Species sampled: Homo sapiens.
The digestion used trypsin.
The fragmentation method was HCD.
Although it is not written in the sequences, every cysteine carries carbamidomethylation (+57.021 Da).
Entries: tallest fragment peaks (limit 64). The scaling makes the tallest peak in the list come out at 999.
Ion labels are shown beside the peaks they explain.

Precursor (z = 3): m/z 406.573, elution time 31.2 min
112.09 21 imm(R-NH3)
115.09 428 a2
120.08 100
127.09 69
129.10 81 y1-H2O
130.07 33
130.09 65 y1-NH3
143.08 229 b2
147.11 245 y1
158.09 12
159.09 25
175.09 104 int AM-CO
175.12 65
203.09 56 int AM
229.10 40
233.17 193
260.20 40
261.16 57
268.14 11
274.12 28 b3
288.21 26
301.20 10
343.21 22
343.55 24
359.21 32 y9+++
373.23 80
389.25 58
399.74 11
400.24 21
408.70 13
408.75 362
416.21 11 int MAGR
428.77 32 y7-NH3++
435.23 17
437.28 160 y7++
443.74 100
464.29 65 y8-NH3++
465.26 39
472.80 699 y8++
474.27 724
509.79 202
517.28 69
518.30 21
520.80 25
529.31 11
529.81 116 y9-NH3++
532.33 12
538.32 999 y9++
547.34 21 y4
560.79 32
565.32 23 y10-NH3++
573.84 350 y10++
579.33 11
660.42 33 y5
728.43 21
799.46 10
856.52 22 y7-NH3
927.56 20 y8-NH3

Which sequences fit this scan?
AAMAGRLMIRK (0.99)